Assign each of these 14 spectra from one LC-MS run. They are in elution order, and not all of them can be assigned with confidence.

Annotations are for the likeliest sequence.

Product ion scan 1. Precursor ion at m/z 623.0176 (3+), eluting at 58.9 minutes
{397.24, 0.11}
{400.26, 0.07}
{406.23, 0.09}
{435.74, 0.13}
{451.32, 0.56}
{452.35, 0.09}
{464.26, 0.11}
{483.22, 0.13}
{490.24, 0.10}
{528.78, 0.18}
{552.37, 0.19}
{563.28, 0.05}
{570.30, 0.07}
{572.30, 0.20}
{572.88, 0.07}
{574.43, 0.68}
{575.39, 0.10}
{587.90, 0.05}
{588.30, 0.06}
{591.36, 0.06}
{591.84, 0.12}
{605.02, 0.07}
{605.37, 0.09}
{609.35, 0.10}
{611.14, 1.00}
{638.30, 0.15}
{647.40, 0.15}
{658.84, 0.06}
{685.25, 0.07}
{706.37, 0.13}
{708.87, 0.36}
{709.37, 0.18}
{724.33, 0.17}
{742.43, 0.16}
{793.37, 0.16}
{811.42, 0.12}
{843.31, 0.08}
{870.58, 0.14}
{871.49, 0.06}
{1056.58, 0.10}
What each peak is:
- 451.32: y1 +K(+304.21)
- 552.37: y2 +T
- 609.35: y3 +G
- 724.33: y4 +N(+0.98)
- 811.42: y5 +S
- 406.23: y5++
- 647.40: y11++
- 574.43: b3 +(+304.21)-GLV
- 742.43: b5 +PA
- 400.26: b6++ +G
- 870.58: b7 +A
- 435.74: b7++
- 464.26: b8++ +G
- 1056.58: b9 +E
- 528.78: b9++
- 572.30: b10++ +S
- 658.84: b12++ +N(+0.98)G
- 708.87: b13++ +T
- 591.36: y3-H2O
- 706.37: y4-H2O
- 793.37: y5-H2O
- 490.24: y7-H2O++
- 638.30: y11-H2O++
- 452.35: y1 iso1
- 575.39: b3 iso1
- 871.49: b7 iso1
Best candidate: (+304.21)-GLVPAGAGESN(+0.98)GTK(+304.21) (firm, 99%)
Formula: C68[13C]14H137N17[15N]4O27
Calculated monoisotopic mass: 1866.0344 Da
Residues whose order the peaks leave open: G1-V3, P4-A5

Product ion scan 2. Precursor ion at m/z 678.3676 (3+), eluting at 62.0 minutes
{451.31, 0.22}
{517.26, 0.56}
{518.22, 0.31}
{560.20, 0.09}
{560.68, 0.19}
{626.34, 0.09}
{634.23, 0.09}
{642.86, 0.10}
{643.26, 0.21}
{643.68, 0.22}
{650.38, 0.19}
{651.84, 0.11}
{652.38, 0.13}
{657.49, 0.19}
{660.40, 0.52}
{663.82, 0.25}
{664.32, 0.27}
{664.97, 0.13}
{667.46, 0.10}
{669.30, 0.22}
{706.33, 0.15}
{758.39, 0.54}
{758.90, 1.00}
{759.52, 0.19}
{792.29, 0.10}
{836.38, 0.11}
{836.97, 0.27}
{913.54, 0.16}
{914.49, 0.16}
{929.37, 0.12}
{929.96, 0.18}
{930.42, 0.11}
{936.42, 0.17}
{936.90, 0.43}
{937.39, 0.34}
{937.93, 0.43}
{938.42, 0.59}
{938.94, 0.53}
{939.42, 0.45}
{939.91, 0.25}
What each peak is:
- 517.26: y4
- 913.54: y8
- 664.32: y12++
- 706.33: b5
- 560.68: b9++
- 758.90: b13++
- 929.96: b16++ +GVW
- 836.38: b15++ or y16++
Best candidate: (+304.21)-GGGTEVTGRPLADGVWR as its M+1 isotope (tentative, 55%); alternatively something unlisted (tentative, 45%)

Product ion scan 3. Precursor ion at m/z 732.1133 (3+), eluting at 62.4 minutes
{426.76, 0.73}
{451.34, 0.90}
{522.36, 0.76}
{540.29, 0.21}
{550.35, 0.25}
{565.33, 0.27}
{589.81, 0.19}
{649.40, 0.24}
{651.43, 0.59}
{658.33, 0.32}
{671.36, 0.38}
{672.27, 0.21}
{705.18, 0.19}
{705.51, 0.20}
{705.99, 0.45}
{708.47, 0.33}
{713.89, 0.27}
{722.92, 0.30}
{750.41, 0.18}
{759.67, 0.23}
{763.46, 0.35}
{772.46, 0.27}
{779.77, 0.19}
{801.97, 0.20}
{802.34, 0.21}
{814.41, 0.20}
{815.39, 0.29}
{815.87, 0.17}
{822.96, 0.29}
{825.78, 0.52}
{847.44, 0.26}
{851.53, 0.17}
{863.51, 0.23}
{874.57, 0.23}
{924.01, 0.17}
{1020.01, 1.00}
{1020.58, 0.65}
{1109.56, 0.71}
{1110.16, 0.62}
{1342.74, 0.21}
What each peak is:
- 451.34: y1 +K(+304.21)
- 550.35: y2 +V
- 651.43: y3 +T
- 750.41: y4 +V
- 851.53: y5 +T
- 1342.74: y10
- 722.92: b8++
- 772.46: b9++ +V
- 822.96: b10++ +T
- 713.89: b8-H2O++
- 763.46: b9-H2O++
- 863.51: b11-H2O++
- 426.76: b2++ or y5++
Best candidate: (+304.21)-K(+304.21)N(+0.98)GVYTATVTVK(+304.21) (good, 95%)
Formula: C81[13C]21H171N17[15N]6O28
Calculated monoisotopic mass: 2193.3191 Da
Residues whose order the peaks leave open: K1-N2, G3-A7

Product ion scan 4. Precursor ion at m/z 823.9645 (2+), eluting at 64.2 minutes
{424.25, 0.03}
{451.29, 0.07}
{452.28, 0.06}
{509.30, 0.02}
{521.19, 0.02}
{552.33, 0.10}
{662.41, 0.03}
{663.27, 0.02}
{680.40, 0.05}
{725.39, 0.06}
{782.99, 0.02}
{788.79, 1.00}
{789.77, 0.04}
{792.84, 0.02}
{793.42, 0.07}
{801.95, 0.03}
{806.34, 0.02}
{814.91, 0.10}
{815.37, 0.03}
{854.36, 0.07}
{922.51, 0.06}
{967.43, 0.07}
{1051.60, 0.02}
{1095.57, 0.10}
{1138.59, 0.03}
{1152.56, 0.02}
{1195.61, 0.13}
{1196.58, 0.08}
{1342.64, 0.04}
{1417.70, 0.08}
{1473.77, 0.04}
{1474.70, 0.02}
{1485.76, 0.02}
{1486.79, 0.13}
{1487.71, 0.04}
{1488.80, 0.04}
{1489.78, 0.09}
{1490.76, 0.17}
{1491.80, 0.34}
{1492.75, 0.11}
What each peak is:
- 451.29: y1 +K(+304.21)
- 552.33: y2 +T
- 680.40: y3 +Q
- 793.42: y4 +L
- 922.51: y5 +E
- 1051.60: y6 +E
- 1138.59: y7 +S
- 1195.61: y8 +G
- 452.28: b1 +(+304.21)-F
- 509.30: b2 +G
- 725.39: b4 +SE
- 854.36: b5 +E
- 967.43: b6 +L
- 1095.57: b7 +Q
- 1196.58: b8 +T
- 662.41: y3-H2O
- 424.25: a1
- 814.91: precursor-H2O++
Best candidate: (+304.21)-FGSEELQTK(+304.21) (firm, 99%)
Formula: C61[13C]14H121N13[15N]4O23
Calculated monoisotopic mass: 1645.9172 Da
Residues whose order the peaks leave open: none

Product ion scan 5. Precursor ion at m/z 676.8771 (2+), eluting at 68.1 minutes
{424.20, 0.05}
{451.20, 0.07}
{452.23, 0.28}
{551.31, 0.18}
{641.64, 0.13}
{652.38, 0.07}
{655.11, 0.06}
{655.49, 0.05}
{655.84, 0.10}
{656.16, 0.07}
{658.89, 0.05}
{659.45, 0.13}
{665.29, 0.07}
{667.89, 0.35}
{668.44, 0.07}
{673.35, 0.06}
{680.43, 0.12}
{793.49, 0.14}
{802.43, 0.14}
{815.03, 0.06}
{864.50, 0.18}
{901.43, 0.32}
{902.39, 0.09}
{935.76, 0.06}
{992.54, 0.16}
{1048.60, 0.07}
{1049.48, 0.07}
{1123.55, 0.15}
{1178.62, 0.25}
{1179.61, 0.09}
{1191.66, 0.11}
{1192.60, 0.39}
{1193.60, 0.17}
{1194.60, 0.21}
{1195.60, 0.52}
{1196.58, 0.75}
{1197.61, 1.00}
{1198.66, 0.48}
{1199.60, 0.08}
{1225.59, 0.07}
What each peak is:
- 673.35: y6
- 802.43: y7 +E
- 901.43: y8 +V
- 451.20: y8++
- 452.23: b1 +(+304.21)-F
- 551.31: b2 +V
- 680.43: b3 +E
- 793.49: b4 +L
- 864.50: b5 +A
- 992.54: b6 +Q
- 1049.48: b7 +G
- 1178.62: b8 +E
- 424.20: a1
- 652.38: a3
- 667.89: precursor-H2O++
- 902.39: y8 iso1
- 1179.61: b8 iso1
Best candidate: (+304.21)-FVELAQGER (firm, 99%)
Formula: C54[13C]7H98N14[15N]2O18
Calculated monoisotopic mass: 1351.7421 Da
Residues whose order the peaks leave open: none

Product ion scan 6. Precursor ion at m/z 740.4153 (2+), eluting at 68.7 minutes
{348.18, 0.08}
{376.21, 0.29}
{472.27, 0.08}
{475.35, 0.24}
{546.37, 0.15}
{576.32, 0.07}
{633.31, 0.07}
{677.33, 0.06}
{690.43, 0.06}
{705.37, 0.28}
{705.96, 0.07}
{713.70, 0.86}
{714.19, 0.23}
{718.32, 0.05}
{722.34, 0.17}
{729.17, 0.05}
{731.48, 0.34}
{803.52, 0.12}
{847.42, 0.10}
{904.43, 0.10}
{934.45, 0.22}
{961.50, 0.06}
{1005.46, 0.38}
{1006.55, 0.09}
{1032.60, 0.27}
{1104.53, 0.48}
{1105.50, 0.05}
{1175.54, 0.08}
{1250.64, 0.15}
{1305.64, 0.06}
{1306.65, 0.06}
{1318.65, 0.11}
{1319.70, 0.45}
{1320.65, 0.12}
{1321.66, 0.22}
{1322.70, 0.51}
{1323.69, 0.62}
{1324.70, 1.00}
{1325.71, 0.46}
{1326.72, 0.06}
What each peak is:
- 576.32: y5
- 677.33: y6 +T
- 847.42: y8 +GL
- 934.45: y9 +S
- 1005.46: y10 +A
- 1104.53: y11 +V
- 376.21: b1 +(+304.21)-A
- 475.35: b2 +V
- 546.37: b3 +A
- 633.31: b4 +S
- 690.43: b5 +G
- 803.52: b6 +L
- 904.43: b7 +T
- 961.50: b8 +G
- 1032.60: b9 +A
- 1305.64: b11 +WS
- 348.18: a1
- 731.48: precursor-H2O++
- 1006.55: y10 iso1
- 1105.50: y11 iso1
Best candidate: (+304.21)-AVASGLTGAWSR (firm, 99%)
Formula: C59[13C]7H107N17[15N]2O19
Calculated monoisotopic mass: 1478.8166 Da
Residues whose order the peaks leave open: W10-S11

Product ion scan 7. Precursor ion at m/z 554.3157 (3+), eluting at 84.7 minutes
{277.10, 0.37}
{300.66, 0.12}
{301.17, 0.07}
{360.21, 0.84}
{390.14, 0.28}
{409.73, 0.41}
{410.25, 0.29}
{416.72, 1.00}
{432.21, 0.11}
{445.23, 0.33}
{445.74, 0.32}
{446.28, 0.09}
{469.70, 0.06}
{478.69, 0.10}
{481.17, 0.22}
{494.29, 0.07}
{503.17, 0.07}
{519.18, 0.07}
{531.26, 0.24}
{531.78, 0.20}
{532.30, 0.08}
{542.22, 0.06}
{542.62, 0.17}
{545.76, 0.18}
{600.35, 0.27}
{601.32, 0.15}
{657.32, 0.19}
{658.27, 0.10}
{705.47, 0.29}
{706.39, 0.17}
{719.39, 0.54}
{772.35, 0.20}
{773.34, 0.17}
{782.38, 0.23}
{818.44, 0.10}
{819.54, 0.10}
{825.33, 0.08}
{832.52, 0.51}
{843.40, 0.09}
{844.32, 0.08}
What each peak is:
- 432.21: y4
- 503.17: y5 +A
- 600.35: y6 +P
- 300.66: y6++
- 657.32: y7 +G
- 772.35: y8 +D
- 843.40: y9 +A
- 478.69: y10++ +L
- 705.47: b3 +(+304.21)-WTL
- 818.44: b4 +L
- 409.73: b4++
- 445.23: b5++ +A
- 531.26: b7++ +DG
- 825.33: y9-H2O
- 469.70: y10-H2O++
- 658.27: y7 iso1
- 706.39: b3 iso1
Best candidate: (+304.21)-WTLLADGPAGTVR (good, 90%)
Formula: C69[13C]7H122N18[15N]2O21
Calculated monoisotopic mass: 1659.9269 Da
Residues whose order the peaks leave open: W1-L3, G10-R13

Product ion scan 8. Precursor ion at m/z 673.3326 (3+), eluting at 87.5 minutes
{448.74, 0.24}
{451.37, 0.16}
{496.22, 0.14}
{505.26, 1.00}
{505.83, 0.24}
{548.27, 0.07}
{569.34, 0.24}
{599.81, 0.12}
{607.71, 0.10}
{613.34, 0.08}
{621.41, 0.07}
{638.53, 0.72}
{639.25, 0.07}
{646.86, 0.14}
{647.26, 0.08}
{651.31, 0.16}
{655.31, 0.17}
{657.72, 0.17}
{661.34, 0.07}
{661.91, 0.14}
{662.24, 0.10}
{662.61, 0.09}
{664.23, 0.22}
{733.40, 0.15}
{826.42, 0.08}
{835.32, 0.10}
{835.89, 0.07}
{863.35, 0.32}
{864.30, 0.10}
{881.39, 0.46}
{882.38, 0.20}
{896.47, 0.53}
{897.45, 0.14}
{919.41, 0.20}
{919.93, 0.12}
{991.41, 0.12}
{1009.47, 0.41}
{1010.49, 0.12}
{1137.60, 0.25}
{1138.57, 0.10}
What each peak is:
- 621.41: y6
- 881.39: y8 +PY
- 1009.47: y9 +Q
- 733.40: b4
- 896.47: b5 +Y
- 1137.60: b7 +IQ
- 569.34: b7++
- 835.32: b12++
- 826.42: b12-H2O++
- 919.41: b13-H2O++
- 505.26: b6++ or y9++
- 991.41: y9-H2O or b6-H2O
- 882.38: y8 iso1
- 897.45: b5 iso1
- 1010.49: y9 iso1
- 1138.57: b7 iso1
Best candidate: (+304.21)-ALDEYIQPYQGSWGS (good, 90%)
Formula: C86[13C]7H133N19[15N]2O29
Calculated monoisotopic mass: 2016.9754 Da
Residues whose order the peaks leave open: A1-E4, P8-Y9, Q10-S12, W13-S15

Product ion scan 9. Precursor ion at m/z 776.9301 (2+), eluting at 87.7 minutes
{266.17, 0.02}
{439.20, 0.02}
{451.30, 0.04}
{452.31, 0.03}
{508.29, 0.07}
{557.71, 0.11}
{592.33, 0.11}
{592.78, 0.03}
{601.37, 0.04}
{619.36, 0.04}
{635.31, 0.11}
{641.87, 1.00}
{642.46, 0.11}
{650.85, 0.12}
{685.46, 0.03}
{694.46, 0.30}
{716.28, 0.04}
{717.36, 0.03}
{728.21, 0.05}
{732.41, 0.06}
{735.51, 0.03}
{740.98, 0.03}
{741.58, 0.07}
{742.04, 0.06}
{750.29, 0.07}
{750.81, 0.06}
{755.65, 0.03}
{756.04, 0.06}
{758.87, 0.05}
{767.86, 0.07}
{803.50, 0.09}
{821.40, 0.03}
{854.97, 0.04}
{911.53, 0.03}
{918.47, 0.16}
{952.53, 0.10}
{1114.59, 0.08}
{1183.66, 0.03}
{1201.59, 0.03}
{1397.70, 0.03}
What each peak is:
- 439.20: y4
- 635.31: y6 +PV
- 750.29: y7 +D
- 821.40: y8 +A
- 619.36: b3 +(+304.21)-QSV
- 803.50: b5 +IA
- 918.47: b6 +D
- 1114.59: b8 +PV
- 1201.59: b9 +S
- 601.37: b3-H2O
- 1183.66: b9-H2O
- 767.86: precursor-H2O++
Best candidate: (+304.21)-QSVIADPVSVSF (firm, 99%)
Formula: C64[13C]7H114N14[15N]2O22
Calculated monoisotopic mass: 1551.8469 Da
Residues whose order the peaks leave open: Q1-V3, P7-V8, V10-F12

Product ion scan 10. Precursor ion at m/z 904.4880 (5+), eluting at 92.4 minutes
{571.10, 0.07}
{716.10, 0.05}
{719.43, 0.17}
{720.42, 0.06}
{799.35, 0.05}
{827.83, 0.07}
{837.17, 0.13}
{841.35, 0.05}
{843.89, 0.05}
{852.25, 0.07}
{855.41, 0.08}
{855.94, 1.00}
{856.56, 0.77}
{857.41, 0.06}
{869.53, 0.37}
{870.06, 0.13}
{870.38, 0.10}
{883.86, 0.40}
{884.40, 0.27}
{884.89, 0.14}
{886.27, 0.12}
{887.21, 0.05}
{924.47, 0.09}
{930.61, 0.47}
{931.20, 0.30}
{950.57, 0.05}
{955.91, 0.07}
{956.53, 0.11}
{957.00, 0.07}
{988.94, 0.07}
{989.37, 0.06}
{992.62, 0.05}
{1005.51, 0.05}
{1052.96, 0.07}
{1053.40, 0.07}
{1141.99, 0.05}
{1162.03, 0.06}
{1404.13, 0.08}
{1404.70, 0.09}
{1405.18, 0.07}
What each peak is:
- 719.43: y4
- 855.94: y10++
- 956.53: y12++ +TV
- 1005.51: y13++ +V
- 883.86: b10++
- 988.94: b12++ +PI
- 1052.96: b13++ +Q
- 1404.70: b19++
Best candidate: (+304.21)-DC(+57.02)PADWGLDK(+304.21)PIQC(+57.02)GWVTVPLDYAK(+304.21)PNGK(+304.21) as its M+1 isotope (good, 90%)
Formula: C180[13C]28H322N42[15N]8O56S2
Calculated monoisotopic mass: 4516.4029 Da
Residues whose order the peaks leave open: D1-K10, P11-I12, C14-W16, T18-V19, P20-K25, P26-K29

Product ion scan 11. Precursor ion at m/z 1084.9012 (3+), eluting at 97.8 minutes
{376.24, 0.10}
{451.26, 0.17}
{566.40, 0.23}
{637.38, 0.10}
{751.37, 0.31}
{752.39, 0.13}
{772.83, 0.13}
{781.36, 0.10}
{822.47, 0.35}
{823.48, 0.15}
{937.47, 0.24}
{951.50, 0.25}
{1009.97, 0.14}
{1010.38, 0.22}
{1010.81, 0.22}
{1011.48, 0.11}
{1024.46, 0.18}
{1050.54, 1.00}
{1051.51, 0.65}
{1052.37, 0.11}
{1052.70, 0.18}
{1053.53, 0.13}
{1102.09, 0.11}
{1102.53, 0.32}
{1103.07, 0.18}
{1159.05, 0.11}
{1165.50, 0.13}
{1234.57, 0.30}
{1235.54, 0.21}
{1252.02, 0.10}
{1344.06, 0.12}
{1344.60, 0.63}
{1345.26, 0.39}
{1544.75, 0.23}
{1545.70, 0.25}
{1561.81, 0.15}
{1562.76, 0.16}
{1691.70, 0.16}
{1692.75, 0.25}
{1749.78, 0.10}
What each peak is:
- 451.26: y1 +K(+304.21)
- 566.40: y2 +D
- 637.38: y3 +A
- 751.37: y4 +N
- 822.47: y5 +A
- 951.50: y6 +E
- 1165.50: y8 +LT
- 1561.81: y12
- 781.36: y12++
- 1010.38: y16++
- 1102.53: y18++ +PS
- 1159.05: y19++ +L
- 376.24: b1 +(+304.21)-A
- 937.47: b6
- 1050.54: b7 +L
- 1234.57: b9 +PS
- 1544.75: b12 +PNV
- 1691.70: b13 +F
- 1252.02: b21++
- 1344.60: b23++ +NA
- 752.39: y4 iso1
- 823.48: y5 iso1
- 1051.51: b7 iso1
- 1235.54: b9 iso1
- 1545.70: b12 iso1
- 1562.76: y12 iso1
Best candidate: (+304.21)-APN(+0.98)GYELPSPNVFGPLELTEANADK(+304.21) (good, 90%)
Formula: C134[13C]14H228N30[15N]4O47
Calculated monoisotopic mass: 3251.6847 Da
Residues whose order the peaks leave open: P2-E6, P8-S9, P10-V12, G14-E17, L18-T19

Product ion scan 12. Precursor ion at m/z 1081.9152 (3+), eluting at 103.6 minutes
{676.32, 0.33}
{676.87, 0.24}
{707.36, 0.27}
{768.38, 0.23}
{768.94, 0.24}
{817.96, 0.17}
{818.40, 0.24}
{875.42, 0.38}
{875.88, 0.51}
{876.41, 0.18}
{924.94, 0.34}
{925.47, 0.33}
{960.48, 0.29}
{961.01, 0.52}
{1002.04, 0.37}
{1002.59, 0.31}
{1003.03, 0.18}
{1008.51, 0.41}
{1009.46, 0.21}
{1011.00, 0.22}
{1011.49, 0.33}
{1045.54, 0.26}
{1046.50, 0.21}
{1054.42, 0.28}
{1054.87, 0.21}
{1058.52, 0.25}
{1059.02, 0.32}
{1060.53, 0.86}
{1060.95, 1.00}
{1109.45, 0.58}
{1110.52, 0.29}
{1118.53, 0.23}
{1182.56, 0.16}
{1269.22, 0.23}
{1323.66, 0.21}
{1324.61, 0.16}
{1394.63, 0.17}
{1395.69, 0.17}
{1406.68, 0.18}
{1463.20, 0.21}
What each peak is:
- 1008.51: y10
- 1109.45: y11 +T
- 1323.66: y13 +TL
- 1394.63: y14 +A
- 707.36: b4
- 676.32: b7++ +K(+304.21)PD
- 768.38: b9++ +AI
- 817.96: b10++ +V
- 875.88: b11++ +D
- 924.94: b12++ +V
- 961.01: b13++ +A
- 1011.49: b14++ +T
- 1118.53: b16++ +LT
- 1182.56: b18++ +GA
- 1406.68: b22++
- 1463.20: b23++ +L
- 1002.04: b14-H2O++
- 1009.46: y10 iso1
- 1110.52: y11 iso1
- 1324.61: y13 iso1
- 1395.69: y14 iso1
Best candidate: (+304.21)-ASEDK(+304.21)PDAIVDVATLTGAMM(+15.99)VALGSR as its M+1 isotope (tentative, 50%); alternatively (+304.21)-ASEDK(+304.21)PDAIVDVATLTGAM(+15.99)MVALGSR as its M+1 isotope (tentative, 50%)
Localization is not certain.

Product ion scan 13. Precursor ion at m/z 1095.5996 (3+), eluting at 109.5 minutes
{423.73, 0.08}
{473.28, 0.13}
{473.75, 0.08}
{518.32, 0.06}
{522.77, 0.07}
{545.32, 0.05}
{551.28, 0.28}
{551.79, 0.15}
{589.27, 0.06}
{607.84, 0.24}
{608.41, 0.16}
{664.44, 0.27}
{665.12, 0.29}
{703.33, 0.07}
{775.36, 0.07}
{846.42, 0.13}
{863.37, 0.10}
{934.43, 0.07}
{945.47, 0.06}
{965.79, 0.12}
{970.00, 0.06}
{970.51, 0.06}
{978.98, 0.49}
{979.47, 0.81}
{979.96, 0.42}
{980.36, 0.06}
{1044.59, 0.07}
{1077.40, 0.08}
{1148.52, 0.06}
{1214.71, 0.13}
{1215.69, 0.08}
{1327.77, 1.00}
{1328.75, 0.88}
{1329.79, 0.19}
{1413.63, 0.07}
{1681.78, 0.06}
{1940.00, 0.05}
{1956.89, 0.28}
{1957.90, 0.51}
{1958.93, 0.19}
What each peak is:
- 545.32: y5
- 703.33: y7 +GT
- 863.37: y8 +C(+57.02)
- 934.43: y9 +A
- 1148.52: y11 +DV
- 1956.89: y19
- 979.47: y19++
- 518.32: b3 +(+304.21)-AAA
- 589.27: b4 +A
- 775.36: b6 +AD
- 846.42: b7 +A
- 423.73: b7++
- 945.47: b8 +V
- 473.28: b8++
- 1044.59: b9 +V
- 522.77: b9++
- 551.28: b10++ +G
- 1214.71: b11 +L
- 607.84: b11++
- 1327.77: b12 +L
- 664.44: b12++
- 1940.00: y19-NH3
- 970.00: y19-H2O++
- 1215.69: b11 iso1
- 1328.75: b12 iso1
Best candidate: (+304.21)-AAAAADAVVGLLPPDTATLLDVAC(+57.02)GTGLVTR as its M+1 isotope (good, 90%)
Formula: C137[13C]7H244N36[15N]2O46S
Calculated monoisotopic mass: 3282.7818 Da
Residues whose order the peaks leave open: A1-A3, A5-D6, P13-L20, D21-V22, G25-T26, G27-R31

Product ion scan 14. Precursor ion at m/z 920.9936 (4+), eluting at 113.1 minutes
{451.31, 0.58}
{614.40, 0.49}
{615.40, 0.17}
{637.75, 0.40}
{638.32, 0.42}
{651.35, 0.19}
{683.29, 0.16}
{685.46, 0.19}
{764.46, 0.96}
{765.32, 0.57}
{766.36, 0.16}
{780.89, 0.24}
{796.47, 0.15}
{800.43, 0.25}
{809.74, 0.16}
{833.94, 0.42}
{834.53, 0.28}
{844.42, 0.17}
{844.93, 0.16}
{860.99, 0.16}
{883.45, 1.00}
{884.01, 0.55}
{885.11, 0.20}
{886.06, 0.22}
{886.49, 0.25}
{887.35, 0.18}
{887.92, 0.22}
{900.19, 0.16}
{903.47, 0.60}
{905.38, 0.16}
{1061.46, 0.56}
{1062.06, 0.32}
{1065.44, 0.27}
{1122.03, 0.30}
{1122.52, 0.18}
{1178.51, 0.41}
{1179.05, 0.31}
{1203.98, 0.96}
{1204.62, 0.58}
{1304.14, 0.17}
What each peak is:
- 451.31: y1 +K(+304.21)
- 614.40: y2 +Y
- 685.46: y3 +A
- 800.43: y4 +D
- 1061.46: y18++
- 1203.98: y21++ +GDI
- 651.35: b4
- 764.46: b5 +L
- 844.42: b15++
- 1065.44: b20++
- 1122.03: b21++ +L
- 1178.51: b22++ +L
- 615.40: y2 iso1
- 765.32: b5 iso1
Best candidate: (+304.21)-AGFALPVDQAGDIGAIAEGALLGAYSFDAYK(+304.21) as its M+1 isotope (fair, 80%); alternatively (+304.21)-AGFALPVDQ(+0.98)AGDIGAIAEGALLGAYSFDAYK(+304.21) (speculative, 10%)
A deamidated peptide is hard to tell from a heavier isotope of the unmodified one.

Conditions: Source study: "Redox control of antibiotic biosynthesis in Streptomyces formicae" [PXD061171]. The sample analysed here came from Streptomyces formicae. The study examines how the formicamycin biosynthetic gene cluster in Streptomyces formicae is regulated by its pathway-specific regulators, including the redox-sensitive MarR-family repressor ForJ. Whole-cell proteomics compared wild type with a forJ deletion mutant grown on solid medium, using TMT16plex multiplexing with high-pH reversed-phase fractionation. Experimental condition: material: whole-cell biomass; medium: SFM agar; time: 5 days growth. The digestion used trypsin. Instrument used: Orbitrap Eclipse. Fragmentation used: CID. MS2 resolution: low (0.5 m/z tolerance).